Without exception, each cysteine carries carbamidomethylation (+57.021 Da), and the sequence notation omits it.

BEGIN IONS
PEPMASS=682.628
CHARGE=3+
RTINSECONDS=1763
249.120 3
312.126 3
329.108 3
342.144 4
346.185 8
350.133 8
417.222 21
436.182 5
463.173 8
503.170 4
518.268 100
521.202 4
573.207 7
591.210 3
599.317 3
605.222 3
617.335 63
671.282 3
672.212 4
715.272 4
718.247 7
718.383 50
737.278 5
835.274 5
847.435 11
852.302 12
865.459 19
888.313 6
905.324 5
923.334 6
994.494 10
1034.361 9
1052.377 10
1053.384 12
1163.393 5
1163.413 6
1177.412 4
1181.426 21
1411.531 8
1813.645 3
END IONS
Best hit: YADNGSEDAEEFTVTANGR (prob. 0.99)
Modifications: none; Calculated mass: 2044.8610 Da; Bond coverage: 12 of 18; Neutral mass: 2044.862 Da; Order taken from the database: Y1-D3, N4-G5, S6-E7, N17-R19
Annotated peaks:
ion	m/z
y3	346.19
y4	417.22
y5	518.27
y6	617.34
y7	718.38
y8	865.46
y9	994.49
b3	350.13
b5	521.20
b7	737.28
b8	852.30
b9	923.33
b10	1052.38
b11	1181.43
y6-H2O	599.32
y8-H2O	847.44
b6-NH3	591.21
b8-NH3	835.27
b9-H2O	905.32
b10-H2O	1034.36
b11-H2O	1163.41
b13-H2O	1411.53
b10 isotope	1053.38

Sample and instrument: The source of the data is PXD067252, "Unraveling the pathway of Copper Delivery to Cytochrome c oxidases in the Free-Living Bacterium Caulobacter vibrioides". The sample was prepared from Caulobacter vibrioides NA1000. Experimental condition: strain: NA1000; material: whole cells. Peptides were generated by digestion with trypsin. The spectra were recorded on timsTOF Pro.